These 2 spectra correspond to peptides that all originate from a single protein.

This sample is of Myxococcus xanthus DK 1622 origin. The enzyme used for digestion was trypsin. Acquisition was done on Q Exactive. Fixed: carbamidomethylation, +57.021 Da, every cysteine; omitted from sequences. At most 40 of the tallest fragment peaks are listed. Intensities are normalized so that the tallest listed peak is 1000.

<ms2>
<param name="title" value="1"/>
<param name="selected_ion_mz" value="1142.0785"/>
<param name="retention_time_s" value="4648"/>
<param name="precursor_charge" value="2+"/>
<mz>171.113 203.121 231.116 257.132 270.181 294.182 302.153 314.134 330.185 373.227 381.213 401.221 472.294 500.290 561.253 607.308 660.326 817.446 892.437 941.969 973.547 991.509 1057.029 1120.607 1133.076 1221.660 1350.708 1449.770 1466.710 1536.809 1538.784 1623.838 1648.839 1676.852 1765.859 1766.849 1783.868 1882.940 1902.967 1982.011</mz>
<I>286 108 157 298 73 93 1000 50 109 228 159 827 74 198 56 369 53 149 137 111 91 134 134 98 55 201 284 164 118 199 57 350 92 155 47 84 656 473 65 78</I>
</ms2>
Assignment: AVMVVCSSVETFRPLPESFK - secure
Peak annotations: {"294.18": "y2 +FK", "381.21": "y3 +S", "607.31": "y5 +PE", "817.45": "y7 +PL", "973.55": "y8 +R", "1120.61": "y9 +F", "1221.66": "y10 +T", "1350.71": "y11 +E", "1449.77": "y12 +V", "1536.81": "y13 +S", "1623.84": "y14 +S", "1783.87": "y15 +C", "892.44": "y15(2+)", "1882.94": "y16 +V", "941.97": "y16(2+)", "1982.01": "y17 +V", "991.51": "y17(2+)", "1057.03": "y18(2+) +M", "171.11": "b2 +AV", "302.15": "b3 +M", "401.22": "b4 +V", "500.29": "b5 +V", "660.33": "b6 +C", "1466.71": "b13", "1676.85": "b15 +PL", "1765.86": "y15-H2O", "1766.85": "y15-NH3", "373.23": "a4", "472.29": "a5", "1133.08": "prec-H2O(2+)", "203.12": "VM-CO internal", "231.12": "VM internal", "314.13": "PES internal", "330.19": "VMV internal"}

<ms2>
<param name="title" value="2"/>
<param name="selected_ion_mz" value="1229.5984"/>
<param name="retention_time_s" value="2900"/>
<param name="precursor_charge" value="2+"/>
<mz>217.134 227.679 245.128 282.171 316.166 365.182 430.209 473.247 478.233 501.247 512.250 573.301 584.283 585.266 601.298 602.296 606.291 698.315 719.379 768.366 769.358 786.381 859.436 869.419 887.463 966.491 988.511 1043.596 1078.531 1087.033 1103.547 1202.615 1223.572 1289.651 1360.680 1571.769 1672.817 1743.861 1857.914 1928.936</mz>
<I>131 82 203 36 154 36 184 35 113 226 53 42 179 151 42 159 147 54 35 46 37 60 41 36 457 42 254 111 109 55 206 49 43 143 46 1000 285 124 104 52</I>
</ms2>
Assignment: EGVPFANATPNASVDTPALQEMAK - secure
Peak annotations: {"478.23": "y4", "606.29": "y5 +Q", "719.38": "y6 +L", "887.46": "y8 +PA", "988.51": "y9 +T", "1103.55": "y10 +D", "1202.62": "y11 +V", "1289.65": "y12 +S", "1360.68": "y13 +A", "1571.77": "y15 +PN", "1672.82": "y16 +T", "1743.86": "y17 +A", "1857.91": "y18 +N", "1928.94": "y19 +A", "1087.03": "y21(2+) +PF", "601.30": "b6", "786.38": "b8 +NA", "1078.53": "y21-NH3(2+)", "365.18": "b4-H2O", "512.25": "b5-H2O", "698.32": "b7-NH3", "768.37": "b8-H2O", "769.36": "b8-NH3", "869.42": "b9-H2O", "573.30": "a6", "217.13": "PF-CO internal", "245.13": "PF internal", "316.17": "PFA internal", "430.21": "PFAN internal", "501.25": "PFANA internal", "602.30": "PFANAT internal"}

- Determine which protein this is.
  Myo-inositol-1-phosphate synthase (MXAN_0452, Q1DF51).

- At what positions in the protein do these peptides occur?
  AVMVVCSSVETFRPLPESFK (163-182), EGVPFANATPNASVDTPALQEMAK (211-234).

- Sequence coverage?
  10% of the protein: 44 of 444 residues.